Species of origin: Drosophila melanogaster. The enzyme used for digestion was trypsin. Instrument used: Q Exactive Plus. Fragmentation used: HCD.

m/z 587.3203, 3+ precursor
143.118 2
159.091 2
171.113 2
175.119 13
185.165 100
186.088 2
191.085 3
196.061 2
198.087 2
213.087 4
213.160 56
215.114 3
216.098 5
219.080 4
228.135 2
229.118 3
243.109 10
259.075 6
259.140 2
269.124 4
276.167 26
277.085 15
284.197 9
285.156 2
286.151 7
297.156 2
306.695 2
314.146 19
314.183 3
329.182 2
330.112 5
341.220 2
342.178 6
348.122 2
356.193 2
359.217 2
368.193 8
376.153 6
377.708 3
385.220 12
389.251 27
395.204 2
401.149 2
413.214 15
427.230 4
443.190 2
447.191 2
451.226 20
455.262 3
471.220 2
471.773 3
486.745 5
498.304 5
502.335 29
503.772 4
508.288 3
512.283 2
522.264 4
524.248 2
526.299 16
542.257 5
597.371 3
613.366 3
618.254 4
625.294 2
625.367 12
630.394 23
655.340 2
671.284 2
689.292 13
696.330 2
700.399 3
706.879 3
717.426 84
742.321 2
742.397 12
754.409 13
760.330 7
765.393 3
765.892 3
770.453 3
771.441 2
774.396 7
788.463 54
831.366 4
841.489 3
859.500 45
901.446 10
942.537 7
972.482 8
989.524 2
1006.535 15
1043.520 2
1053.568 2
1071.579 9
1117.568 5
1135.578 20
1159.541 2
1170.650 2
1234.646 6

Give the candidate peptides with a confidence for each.
LVAGGGAVEM(ox)AASQLLTR (very high)

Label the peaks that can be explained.
m/z 175.12: y_1
m/z 276.17: y_2
m/z 389.25: y_3
m/z 502.34: y_4
m/z 630.39: y_5
m/z 717.43: y_6
m/z 359.22: y_6^2
m/z 788.46: y_7
m/z 859.50: y_8
m/z 1006.54: y_9
m/z 503.77: y_9^2
m/z 1135.58: y_10
m/z 1234.65: y_11
m/z 774.40: y_16^2
m/z 213.16: b_2
m/z 284.20: b_3
m/z 341.22: b_4
m/z 455.26: b_6
m/z 526.30: b_7
m/z 625.37: b_8
m/z 754.41: b_9
m/z 901.45: b_10
m/z 972.48: b_11
m/z 1043.52: b_12
m/z 259.14: y_2-17
m/z 613.37: y_5-17
m/z 306.70: y_5-18^2
m/z 700.40: y_6-17
m/z 770.45: y_7-18
m/z 771.44: y_7-17
m/z 841.49: y_8-18
m/z 942.54: y_9-64
m/z 471.77: y_9-64^2
m/z 1071.58: y_10-64
m/z 1117.57: y_10-18
m/z 1170.65: y_11-64
m/z 742.40: y_16-64^2
m/z 765.39: y_16-18^2
m/z 508.29: b_7-18
m/z 185.17: a_2
m/z 498.30: a_7
m/z 597.37: a_8
m/z 143.12: internal VA-28
m/z 171.11: internal VA
m/z 186.09: internal AGG
m/z 191.09: internal M(ox)A-28
m/z 198.09: internal SQ-18
m/z 216.10: internal SQ
m/z 219.08: internal M(ox)A
m/z 228.14: internal VAG
m/z 229.12: internal VE
m/z 243.11: internal AGGG
m/z 259.08: internal EM(ox)-18
m/z 277.09: internal EM(ox)
m/z 285.16: internal VAGG
m/z 329.18: internal SQL
m/z 330.11: internal EM(ox)A-18
m/z 348.12: internal EM(ox)A
m/z 376.15: internal VEM(ox)
m/z 447.19: internal AVEM(ox)
m/z 765.89: y_16-18^2 isotope

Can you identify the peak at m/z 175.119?
m/z 175.119 is assigned as y_1, that is, the last residue (R), charge 1+.

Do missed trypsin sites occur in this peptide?
None.

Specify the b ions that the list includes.
b2, b3, b4, b6, b7, b8, b9, b10, b11 and b12.

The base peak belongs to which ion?
m/z 185.165 represents a_2, namely the first 2 residues (LV), charge 1+, minus CO.